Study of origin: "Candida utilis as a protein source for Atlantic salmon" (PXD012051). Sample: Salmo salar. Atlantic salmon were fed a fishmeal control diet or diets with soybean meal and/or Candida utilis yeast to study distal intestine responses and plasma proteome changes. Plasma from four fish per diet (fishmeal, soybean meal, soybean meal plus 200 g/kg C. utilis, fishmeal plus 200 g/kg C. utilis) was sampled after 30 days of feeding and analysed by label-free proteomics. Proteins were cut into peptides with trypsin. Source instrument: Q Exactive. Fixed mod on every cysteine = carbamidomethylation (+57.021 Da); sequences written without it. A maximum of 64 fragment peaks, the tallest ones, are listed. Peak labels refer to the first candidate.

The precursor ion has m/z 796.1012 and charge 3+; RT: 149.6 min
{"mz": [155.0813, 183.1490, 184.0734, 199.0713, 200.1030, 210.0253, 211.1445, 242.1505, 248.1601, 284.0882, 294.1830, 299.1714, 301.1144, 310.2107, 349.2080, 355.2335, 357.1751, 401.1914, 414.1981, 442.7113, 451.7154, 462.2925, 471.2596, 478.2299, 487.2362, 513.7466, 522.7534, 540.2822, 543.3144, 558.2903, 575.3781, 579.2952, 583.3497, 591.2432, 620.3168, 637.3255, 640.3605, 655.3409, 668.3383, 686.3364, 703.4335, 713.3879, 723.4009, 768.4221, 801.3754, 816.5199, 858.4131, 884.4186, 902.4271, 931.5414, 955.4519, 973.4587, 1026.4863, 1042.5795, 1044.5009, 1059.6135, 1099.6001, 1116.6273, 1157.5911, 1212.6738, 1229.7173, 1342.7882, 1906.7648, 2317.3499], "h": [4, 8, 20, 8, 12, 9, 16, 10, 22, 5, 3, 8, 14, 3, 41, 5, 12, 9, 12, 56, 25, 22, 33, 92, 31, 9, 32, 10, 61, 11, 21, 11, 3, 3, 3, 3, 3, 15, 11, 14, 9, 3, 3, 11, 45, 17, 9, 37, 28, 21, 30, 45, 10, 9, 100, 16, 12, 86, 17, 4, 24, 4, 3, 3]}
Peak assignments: int. GP = 155.0813 | int. AQ = 200.1030 | int. LQ = 242.1505 | y2 = 248.1601 | int. LGQ = 299.1714 | int. GQD = 301.1144 | y3 = 349.2080 | int. LQL = 355.2335 | int. QDL = 357.1751 | int. LGQD = 414.1981 | y4 = 462.2925 | y5 = 575.3781 | y6 = 703.4335 | y7 = 816.5199 | y8 = 931.5414 | b9-H2O = 955.4519 | b9 = 973.4587 | b10-H2O = 1026.4863 | y9-NH3 = 1042.5795 | b10 = 1044.5009 | y9 = 1059.6135 | y10-NH3 = 1099.6001 | y10 = 1116.6273 | b11 = 1157.5911 | y11-NH3 = 1212.6738 | y11 = 1229.7173 | y12 = 1342.7882
Best match: (fo)-LGPYAQDTVALLGQDLQLLTTK
Probability correct: 40%
Not ruled out: LGPYAQDT(fo)VALLGQDLQLLTTK, 5%
Same sequence; the site is what is uncertain.
Measured neutral mass: 2385.282 Da